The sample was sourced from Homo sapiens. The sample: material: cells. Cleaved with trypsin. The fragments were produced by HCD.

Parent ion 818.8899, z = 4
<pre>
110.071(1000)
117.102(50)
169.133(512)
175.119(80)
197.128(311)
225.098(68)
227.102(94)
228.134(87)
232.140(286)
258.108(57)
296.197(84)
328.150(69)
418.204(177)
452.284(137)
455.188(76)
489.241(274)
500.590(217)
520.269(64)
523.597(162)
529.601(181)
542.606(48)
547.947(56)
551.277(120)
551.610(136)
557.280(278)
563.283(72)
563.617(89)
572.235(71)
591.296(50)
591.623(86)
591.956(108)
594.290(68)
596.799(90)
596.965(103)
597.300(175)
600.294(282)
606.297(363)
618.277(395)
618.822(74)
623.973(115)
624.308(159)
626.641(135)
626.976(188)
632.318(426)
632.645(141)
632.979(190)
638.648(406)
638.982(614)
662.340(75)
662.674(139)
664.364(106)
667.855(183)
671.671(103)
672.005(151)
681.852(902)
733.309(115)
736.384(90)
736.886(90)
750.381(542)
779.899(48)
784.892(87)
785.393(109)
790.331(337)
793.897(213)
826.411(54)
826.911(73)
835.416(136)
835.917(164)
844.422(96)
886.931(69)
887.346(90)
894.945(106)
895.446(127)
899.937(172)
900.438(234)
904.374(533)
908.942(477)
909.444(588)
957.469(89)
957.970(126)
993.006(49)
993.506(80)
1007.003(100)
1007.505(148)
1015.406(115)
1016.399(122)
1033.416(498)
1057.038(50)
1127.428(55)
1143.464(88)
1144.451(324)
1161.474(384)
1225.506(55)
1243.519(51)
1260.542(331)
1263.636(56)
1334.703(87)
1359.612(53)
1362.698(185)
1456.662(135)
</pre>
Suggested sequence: [+304.2071]-FPDREENAVHSTEPVVQENGDEAGEGR
Estimated confidence: 0.99
Chemical formula: C130[13C]7H211N39[15N]2O52; Bond coverage: 21 of 26; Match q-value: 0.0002; Source protein: Vigilin (HDLBP, Q00341); Protein's organism: Homo sapiens; Precursor neutral mass: 3271.530 Da; Order not fixed by the main ion series: P2-D3, R4-N7, G24-E25
Peak labels: immonium H 110.071, internal PV-CO 169.133, y1 175.119, internal PV 197.128, internal HS 225.098, internal EP 227.102, internal VQ 228.134, y2 232.140, internal QE 258.108, internal PVV 296.197, internal TEP 328.150, y4 418.204, b1 452.284, internal HSTE 455.188, y5 489.241, b10³⁺ 500.590, b11³⁺ 529.601, b12³⁺ 563.283, b12³⁺ 13C 563.617, y11-H2O²⁺ 572.235, b7²⁺ 596.799, b13³⁺ 606.297, y6 618.277, b8²⁺ 632.318, b14³⁺ 638.648, b14³⁺ 13C 638.982, b3 664.364, b15³⁺ 671.671, b15³⁺ 13C 672.005, b9²⁺ 681.852, y7 733.309, b10²⁺ 750.381, b11-H2O²⁺ 784.892, b11-H2O²⁺ 13C 785.393, y8 790.331, b11²⁺ 793.897, b12-H2O²⁺ 835.416, b12-H2O²⁺ 13C 835.917, b12²⁺ 844.422, y9-NH3 887.346, b13-H2O²⁺ 899.937, b13-NH3²⁺ 900.438, y9 904.374, b13²⁺ 908.942, b13²⁺ 13C 909.444, b14²⁺ 957.469, b14²⁺ 13C 957.970, b15²⁺ 1007.003, b15²⁺ 13C 1007.505, y10-H2O 1015.406, y10-NH3 1016.399, y10 1033.416, y11-H2O 1143.464, y11-NH3 1144.451, y11 1161.474, y12-NH3 1243.519, y12 1260.542, b8 1263.636, a9 1334.703, y13 1359.612, b9 1362.698, y14 1456.662